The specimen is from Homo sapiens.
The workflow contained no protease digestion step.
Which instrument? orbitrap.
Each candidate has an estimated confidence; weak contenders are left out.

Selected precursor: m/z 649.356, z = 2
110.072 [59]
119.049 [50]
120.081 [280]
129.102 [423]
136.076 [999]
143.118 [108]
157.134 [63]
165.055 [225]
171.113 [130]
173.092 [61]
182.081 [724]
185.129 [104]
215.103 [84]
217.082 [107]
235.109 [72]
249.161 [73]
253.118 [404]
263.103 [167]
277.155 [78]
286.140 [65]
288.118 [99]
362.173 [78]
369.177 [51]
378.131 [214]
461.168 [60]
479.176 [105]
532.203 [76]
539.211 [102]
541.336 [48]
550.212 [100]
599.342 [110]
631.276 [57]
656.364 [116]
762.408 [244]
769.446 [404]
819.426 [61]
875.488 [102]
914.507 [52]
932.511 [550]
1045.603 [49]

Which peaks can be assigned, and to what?
182.081 -> y1; 253.118 -> y2; 171.113 -> b2; 541.336 -> b5; 656.364 -> b6; 769.446 -> b7; 932.511 -> b8; 1045.603 -> b9; 235.109 -> y2-H2O; 914.507 -> b8-H2O; 143.118 -> a2; 157.134 -> int. LA-CO; 185.129 -> int. LA; 249.161 -> int. LY-CO; 277.155 -> int. LY; 136.076 -> immonium Y

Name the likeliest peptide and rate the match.
AVKELDLYLAY, probability 0.99

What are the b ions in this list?
b2, b5, b6, b7, b8 and b9.